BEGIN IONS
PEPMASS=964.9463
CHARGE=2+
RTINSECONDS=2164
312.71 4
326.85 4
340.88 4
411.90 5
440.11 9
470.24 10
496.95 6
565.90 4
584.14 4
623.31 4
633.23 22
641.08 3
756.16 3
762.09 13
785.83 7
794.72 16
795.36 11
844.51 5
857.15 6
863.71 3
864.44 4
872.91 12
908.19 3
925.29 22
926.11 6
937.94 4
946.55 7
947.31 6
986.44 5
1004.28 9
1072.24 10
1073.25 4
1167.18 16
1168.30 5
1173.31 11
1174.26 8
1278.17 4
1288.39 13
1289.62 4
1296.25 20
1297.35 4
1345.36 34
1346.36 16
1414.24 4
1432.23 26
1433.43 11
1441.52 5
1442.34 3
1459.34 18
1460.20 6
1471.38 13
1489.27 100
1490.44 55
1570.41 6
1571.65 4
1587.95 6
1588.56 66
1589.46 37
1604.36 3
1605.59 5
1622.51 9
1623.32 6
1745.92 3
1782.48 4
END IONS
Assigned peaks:
- 1489.27: y12
- 1588.56: y13
- 1490.44: y12 iso1
- 1589.46: y13 iso1
- 1345.36: y10
- 1432.23: y11
- 925.29: y6
- 633.23: y4
- 1296.25: b13
- 1459.34: b14
- 1167.18: b12
- 794.72: y13^2+
- 1346.36: y10 iso1
- 1288.39: y9
- 1471.38: y12-H2O
- 762.09: y5
- 872.91: y15^2+
- 1173.31: y8
- 1433.43: y11 iso1
- 470.24: y3
- 1072.24: y7
- 440.11: b5
- 1004.28: b11
- 1622.51: b15
- 1174.26: y8 iso1
- 1460.20: b14 iso1
- 1570.41: y13-H2O
- 1623.32: b15 iso1
- 496.95: b6
- 926.11: y6 iso1
- 857.15: b10
- 986.44: b11-H2O
- 1441.52: b14-H2O
- 1168.30: b12 iso1
- 1414.24: y11-H2O
- 340.88: b4
- 584.14: b7
- 623.31: b8-H2O
- 1782.48: b16
- 1073.25: y7 iso1
- 1297.35: b13 iso1
- 1442.34: b14-H2O iso1
- 641.08: b8
- 756.16: b9
Rank 1: IAGVVGSGDTFYEYYC[Carbamidomethyl]K
Confidence in the match: 0.99
Theoretical neutral mass: 1927.8662 Da
Precursor error: +6.1 ppm
Matched intensity: 87%
Bond coverage: 14 of 16
Species: Trichococcus patagoniensis

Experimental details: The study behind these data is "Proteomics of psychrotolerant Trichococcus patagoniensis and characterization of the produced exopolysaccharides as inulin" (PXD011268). Sample origin: Trichococcus patagoniensis. The study examines cold adaptation in the psychrotolerant bacterium Trichococcus patagoniensis, which grows best at 30 °C but can grow below 0 °C and produces exopolysaccharide in the cold. Proteomes of cells grown at 0 °C and 30 °C were compared in quadruplicate cultures. Each sample was split into 4 gel slices, and the exopolysaccharide was characterised. Sample details: strain: DSM 18806T; material: cells; treatment: growth at 30 °C; extract: French press lysate, in-gel tryptic digest; fraction: gel slice d. Proteolysis: trypsin. Instrument: LTQ Orbitrap, CID. MS2 resolution: low (0.5 m/z tolerance).